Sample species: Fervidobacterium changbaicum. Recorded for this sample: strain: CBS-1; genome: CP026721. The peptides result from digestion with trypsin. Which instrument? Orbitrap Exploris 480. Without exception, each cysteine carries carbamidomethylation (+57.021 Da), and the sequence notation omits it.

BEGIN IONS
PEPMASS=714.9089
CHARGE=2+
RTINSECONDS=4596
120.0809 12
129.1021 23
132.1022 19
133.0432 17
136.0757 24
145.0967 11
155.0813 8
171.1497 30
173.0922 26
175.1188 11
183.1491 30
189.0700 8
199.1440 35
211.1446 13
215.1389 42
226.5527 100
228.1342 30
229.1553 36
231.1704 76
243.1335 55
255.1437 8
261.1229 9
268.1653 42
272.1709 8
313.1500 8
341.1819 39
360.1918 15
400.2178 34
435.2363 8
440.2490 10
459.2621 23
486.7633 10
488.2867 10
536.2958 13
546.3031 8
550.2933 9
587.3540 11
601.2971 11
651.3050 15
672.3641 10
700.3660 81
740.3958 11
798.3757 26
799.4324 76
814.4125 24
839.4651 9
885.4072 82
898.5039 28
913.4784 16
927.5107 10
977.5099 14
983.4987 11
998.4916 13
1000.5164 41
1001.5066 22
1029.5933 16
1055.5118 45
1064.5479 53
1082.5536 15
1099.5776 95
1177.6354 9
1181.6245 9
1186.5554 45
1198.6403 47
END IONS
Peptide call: ATLNPDKPYVVVL
Conf.: confident
Modified residues: none | Precursor mass error: +0.6 ppm | Matched intensity: 39% | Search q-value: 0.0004 | Protein: Phosphoglycerate kinase (pgk, A0ABX5QUW8) | Residues: 181-193 | Protein's organism: Fervidobacterium changbaicum | Neutral mass: 1427.803 Da | Order not shown by the fragments: A1-T2, L3-N4, P5-K7, P8-Y9
Fragment assignments: y1 132.1022 | immonium Y 136.0757 | a2 145.0967 | b2-H2O 155.0813 | b2 173.0922 | y2 231.1704 | b3-H2O 268.1653 | internal PDK 341.1819 | internal PYV 360.1918 | b4 400.2178 | internal PYVV 459.2621 | internal KPYV 488.2867 | b10(2+) 550.2933 | internal PDKPY 601.2971 | internal PDKPYV 700.3660 | b7 740.3958 | b9 1000.5164 | y9 1029.5933 | b10-NH3 1082.5536 | b10 1099.5776 | b11-NH3 1181.6245 | b11 1198.6403